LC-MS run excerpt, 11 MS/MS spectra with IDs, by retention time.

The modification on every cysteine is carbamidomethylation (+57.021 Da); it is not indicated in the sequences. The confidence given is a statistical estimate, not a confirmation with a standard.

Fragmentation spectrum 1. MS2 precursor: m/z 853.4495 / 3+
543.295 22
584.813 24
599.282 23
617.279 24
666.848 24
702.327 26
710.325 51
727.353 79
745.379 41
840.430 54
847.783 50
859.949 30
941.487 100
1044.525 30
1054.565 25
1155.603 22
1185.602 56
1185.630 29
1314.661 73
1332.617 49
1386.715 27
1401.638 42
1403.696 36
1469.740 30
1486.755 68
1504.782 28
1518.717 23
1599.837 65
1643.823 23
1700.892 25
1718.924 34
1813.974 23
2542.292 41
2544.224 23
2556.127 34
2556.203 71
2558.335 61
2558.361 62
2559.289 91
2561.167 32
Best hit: ENVKIEAATQTFATITLQNYFR
Estimated confidence: fairly confident
Identified fragments: y4 = 599.282 | y5 = 727.353 | y6 = 840.430 | y7 = 941.487 | y8 = 1054.565 | y9 = 1155.603 | y18²⁺ = 1044.525 | b11 = 1185.602 | b12²⁺ = 666.848 | b13 = 1403.696 | b14 = 1504.782 | b16 = 1718.924 | b16²⁺ = 859.949 | y5-NH3 = 710.325 | b12-H2O = 1314.661 | b13-NH3 = 1386.715 | b14-H2O = 1486.755 | b15-H2O = 1599.837 | b16-H2O = 1700.892 | b17-H2O = 1813.974 | p-NH3³⁺ = 847.783

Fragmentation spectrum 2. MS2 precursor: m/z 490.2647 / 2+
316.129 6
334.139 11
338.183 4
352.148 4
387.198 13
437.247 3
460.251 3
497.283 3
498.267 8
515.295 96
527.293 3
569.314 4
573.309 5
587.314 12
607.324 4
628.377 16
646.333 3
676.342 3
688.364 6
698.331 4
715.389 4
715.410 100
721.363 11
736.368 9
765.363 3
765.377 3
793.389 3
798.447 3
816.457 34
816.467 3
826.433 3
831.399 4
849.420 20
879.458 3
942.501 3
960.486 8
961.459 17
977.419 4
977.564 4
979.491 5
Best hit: YTSIPDRK
Estimated confidence: confident
Identified fragments: y4 = 515.295 | y5 = 628.377 | y6 = 715.410 | y7 = 816.457 | b3 = 352.148 | y4-H2O = 497.283 | y4-NH3 = 498.267 | y7-H2O = 798.447 | b3-H2O = 334.139

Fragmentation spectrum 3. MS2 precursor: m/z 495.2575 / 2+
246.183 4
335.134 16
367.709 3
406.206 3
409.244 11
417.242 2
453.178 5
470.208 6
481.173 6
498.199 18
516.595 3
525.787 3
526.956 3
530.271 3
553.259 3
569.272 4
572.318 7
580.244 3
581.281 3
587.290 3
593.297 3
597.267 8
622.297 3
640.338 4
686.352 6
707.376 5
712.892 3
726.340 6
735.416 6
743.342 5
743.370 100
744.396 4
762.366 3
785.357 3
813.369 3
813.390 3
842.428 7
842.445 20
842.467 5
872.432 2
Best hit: FVGNYYVK
Estimated confidence: confident
Identified fragments: y2 = 246.183 | y3 = 409.244 | y4 = 572.318 | y5 = 686.352 | y6 = 743.370 | y7 = 842.445 | b5 = 581.281 | y6-NH3 = 726.340 | int. GNY = 335.134 | int. GNYY = 498.199

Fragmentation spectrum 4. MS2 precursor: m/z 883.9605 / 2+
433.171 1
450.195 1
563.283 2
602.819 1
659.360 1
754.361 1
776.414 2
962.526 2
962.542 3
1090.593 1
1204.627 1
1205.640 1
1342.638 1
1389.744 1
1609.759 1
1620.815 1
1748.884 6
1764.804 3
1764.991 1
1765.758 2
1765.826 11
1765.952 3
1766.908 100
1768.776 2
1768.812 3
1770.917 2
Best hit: TNYALNQPDKQSFIK
Estimated confidence: fairly confident
Identified fragments: y8 = 962.526 | y9 = 1090.593 | y10 = 1204.627 | y10²⁺ = 602.819 | y11²⁺ = 659.360 | y13²⁺ = 776.414 | b4 = 450.195 | b5 = 563.283 | b13²⁺ = 754.361 | b14 = 1620.815 | b4-NH3 = 433.171 | b12-H2O = 1342.638 | p = 1766.908 | y10 isotope = 1205.640

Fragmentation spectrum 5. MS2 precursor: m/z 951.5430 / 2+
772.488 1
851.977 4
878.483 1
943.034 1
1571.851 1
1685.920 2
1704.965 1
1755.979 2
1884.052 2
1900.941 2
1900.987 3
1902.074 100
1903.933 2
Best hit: AKPYANKEIDELKALAK
Estimated confidence: fairly confident
Identified fragments: y7 = 772.488 | y15²⁺ = 851.977 | b14 = 1571.851 | b16 = 1755.979 | b16²⁺ = 878.483 | y15-NH3 = 1685.920 | p-NH3²⁺ = 943.034 | p = 1902.074

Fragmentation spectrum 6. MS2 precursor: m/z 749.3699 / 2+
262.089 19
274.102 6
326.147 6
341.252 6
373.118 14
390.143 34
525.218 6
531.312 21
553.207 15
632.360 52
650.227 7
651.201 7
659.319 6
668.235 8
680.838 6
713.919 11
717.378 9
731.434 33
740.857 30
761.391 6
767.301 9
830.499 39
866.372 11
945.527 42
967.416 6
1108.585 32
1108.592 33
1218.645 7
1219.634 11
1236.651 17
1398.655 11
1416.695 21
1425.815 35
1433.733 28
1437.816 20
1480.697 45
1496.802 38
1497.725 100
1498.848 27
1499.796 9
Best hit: M[Oxidation]NQYDVVTGDLVK
Estimated confidence: confident
Identified fragments: y5 = 531.312 | y6 = 632.360 | y7 = 731.434 | y8 = 830.499 | y9 = 945.527 | y10 = 1108.585 | y11 = 1236.651 | b2 = 262.089 | b3 = 390.143 | b4 = 553.207 | b5 = 668.235 | b6 = 767.301 | b7 = 866.372 | b8 = 967.416 | y3-H2O = 341.252 | y11-H2O = 1218.645 | y11-NH3 = 1219.634 | b3-CH4SO = 326.147 | b3-NH3 = 373.118 | b5-H2O = 650.227 | b5-NH3 = 651.201 | p-NH3²⁺ = 740.857 | p = 1497.725 | int. TGD = 274.102

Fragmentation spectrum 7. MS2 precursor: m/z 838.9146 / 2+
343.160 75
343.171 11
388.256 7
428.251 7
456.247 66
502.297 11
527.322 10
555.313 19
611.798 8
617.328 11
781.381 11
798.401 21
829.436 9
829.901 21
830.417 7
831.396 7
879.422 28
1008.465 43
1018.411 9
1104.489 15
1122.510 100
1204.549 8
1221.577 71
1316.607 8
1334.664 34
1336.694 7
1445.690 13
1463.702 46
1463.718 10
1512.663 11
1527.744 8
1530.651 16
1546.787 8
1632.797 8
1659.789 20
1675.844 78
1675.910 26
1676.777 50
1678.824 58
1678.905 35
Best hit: NVEIVNEFDDNQIK
Estimated confidence: confident
Identified fragments: y3 = 388.256 | y4 = 502.297 | y5 = 617.328 | y7 = 879.422 | y8 = 1008.465 | y9 = 1122.510 | y10 = 1221.577 | y11 = 1334.664 | y12 = 1463.702 | b3 = 343.160 | b4 = 456.247 | b5 = 555.313 | b7 = 798.401 | y9-H2O = 1104.489 | y10-NH3 = 1204.549 | y12-H2O = 1445.690 | b7-NH3 = 781.381 | a4 = 428.251 | a5 = 527.322 | p-H2O²⁺ = 829.901

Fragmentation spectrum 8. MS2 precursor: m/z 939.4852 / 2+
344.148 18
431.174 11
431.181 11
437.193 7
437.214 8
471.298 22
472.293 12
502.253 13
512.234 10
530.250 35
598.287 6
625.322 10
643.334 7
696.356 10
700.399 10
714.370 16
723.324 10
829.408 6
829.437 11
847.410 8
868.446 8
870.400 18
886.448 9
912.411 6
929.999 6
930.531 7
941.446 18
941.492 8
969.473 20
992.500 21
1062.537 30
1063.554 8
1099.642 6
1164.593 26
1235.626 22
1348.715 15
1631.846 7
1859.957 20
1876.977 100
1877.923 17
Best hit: SVDEVLATAYETQPQVK
Estimated confidence: confident
Identified fragments: y4 = 471.298 | y6 = 700.399 | y7 = 829.437 | y8 = 992.500 | y9 = 1063.554 | y10 = 1164.593 | y11 = 1235.626 | y12 = 1348.715 | b4 = 431.174 | b5 = 530.250 | b6 = 643.334 | b7 = 714.370 | b9 = 886.448 | b5-H2O = 512.234 | b6-H2O = 625.322 | b7-H2O = 696.356 | b9-H2O = 868.446 | a5 = 502.253 | int. VDE = 344.148

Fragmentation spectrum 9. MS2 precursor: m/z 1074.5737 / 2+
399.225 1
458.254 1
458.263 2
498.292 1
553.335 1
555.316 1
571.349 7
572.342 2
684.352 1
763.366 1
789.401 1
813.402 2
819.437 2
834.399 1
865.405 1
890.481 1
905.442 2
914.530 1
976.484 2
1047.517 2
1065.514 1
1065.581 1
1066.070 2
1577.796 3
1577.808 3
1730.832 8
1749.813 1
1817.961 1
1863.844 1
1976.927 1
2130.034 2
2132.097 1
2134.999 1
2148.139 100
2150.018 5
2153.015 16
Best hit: LTDKIPFVNTEAPSNLNFK
Estimated confidence: fairly confident
Identified fragments: y7 = 819.437 | y8 = 890.481 | y14 = 1577.796 | y14²⁺ = 789.401 | b4 = 458.263 | b5 = 571.349 | b8 = 914.530 | b5-H2O = 553.335 | p-H2O²⁺ = 1065.581 | p-NH3²⁺ = 1066.070 | p = 2148.139

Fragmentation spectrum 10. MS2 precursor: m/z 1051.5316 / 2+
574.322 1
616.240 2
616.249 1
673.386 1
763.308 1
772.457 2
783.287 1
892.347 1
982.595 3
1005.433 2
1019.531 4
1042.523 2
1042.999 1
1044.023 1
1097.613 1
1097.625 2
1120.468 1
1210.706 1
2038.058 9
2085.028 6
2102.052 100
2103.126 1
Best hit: M[Oxidation]PNQEFEIDPIVVQALDK
Estimated confidence: fairly confident
Identified fragments: y5 = 574.322 | y6 = 673.386 | y7 = 772.457 | y9 = 982.595 | y10 = 1097.625 | y11 = 1210.706 | b5 = 616.240 | b6 = 763.308 | b7 = 892.347 | b8 = 1005.433 | b9 = 1120.468 | p-CH4SO²⁺ = 1019.531 | p-H2O²⁺ = 1042.523 | p-NH3²⁺ = 1042.999 | p = 2102.052

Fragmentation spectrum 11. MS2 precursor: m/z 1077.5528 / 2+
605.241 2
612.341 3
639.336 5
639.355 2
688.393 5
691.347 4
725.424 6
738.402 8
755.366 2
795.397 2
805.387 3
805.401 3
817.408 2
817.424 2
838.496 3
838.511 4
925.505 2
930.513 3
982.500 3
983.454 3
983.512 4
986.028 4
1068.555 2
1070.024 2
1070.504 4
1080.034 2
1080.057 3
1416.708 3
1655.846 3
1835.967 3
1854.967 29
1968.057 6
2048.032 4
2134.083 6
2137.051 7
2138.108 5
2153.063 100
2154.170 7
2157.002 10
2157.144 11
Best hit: GELPIEVEDLEIEIEGLEK
Estimated confidence: fairly confident
Identified fragments: y6 = 688.393 | y7 = 817.424 | y8 = 930.513 | y12 = 1416.708 | y16 = 1854.967 | y17 = 1968.057 | b6 = 639.336 | b7 = 738.402 | p-H2O²⁺ = 1068.555

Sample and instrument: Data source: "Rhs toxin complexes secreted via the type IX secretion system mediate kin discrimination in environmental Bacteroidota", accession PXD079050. The sample comes from Chryseobacterium nematophagum. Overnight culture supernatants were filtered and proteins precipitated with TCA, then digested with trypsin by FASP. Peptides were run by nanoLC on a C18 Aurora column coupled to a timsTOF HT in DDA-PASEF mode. Proteolytic enzyme: trypsin. The mass spectrometer was timsTOF HT.